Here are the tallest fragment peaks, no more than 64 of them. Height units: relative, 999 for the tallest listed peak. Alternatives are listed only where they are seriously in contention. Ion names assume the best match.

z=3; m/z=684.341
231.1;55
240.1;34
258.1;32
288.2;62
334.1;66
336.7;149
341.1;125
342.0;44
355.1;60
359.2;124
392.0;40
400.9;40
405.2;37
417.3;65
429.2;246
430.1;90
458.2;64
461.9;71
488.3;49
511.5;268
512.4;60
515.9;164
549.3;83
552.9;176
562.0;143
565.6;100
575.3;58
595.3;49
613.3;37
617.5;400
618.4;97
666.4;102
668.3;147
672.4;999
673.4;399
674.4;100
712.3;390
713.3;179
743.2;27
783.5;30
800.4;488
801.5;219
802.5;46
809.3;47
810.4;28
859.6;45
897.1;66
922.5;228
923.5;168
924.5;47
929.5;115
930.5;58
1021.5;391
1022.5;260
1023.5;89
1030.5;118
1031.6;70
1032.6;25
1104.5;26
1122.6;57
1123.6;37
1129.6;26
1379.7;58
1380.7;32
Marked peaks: 288.2 [y2] | 334.1 [b2] | 336.7 [y6^2+] | 400.9 [y7^2+] | 417.3 [y3] | 488.3 [y4] | 511.5 [b8^2+] | 515.9 [y9^2+] | 549.3 [b4] | 552.9 [b9-H2O^2+] | 562.0 [b9^2+] | 565.6 [y10^2+] | 575.3 [y5] | 617.5 [b10-H2O^2+] | 672.4 [y6] | 673.4 [y6 isotope] | 712.3 [b5] | 713.3 [b5 isotope] | 783.5 [y7-NH3] | 800.4 [y7] | 801.5 [y7 isotope] | 859.6 [y15^2+] | 922.5 [b7] | 923.5 [b7 isotope] | 929.5 [y8] | 930.5 [y8 isotope] | 1021.5 [b8] | 1022.5 [b8 isotope] | 1030.5 [y9] | 1031.6 [y9 isotope] | 1104.5 [b9-H2O] | 1122.6 [b9] | 1123.6 [b9 isotope] | 1129.6 [y10] | 1379.7 [b11] | 1380.7 [b11 isotope]
Call: [+57.0215]-FESQYPIVTEQPSAEIR
ID confidence: medium, 70%
Other candidates: FE[+57.0215]SQYPIVTEQPSAEIR, very low, 5%
Observed mass: 2050.001 Da

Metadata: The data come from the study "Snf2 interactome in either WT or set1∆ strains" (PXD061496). Sample origin: Saccharomyces cerevisiae. Conditions of this sample: material: Snf2-GFP affinity purification; extract: GFP nanobody pull-down, in-gel trypsin digest. Enzyme: trypsin. Data acquired on Orbitrap Fusion. Fragment tolerance: 0.5 m/z.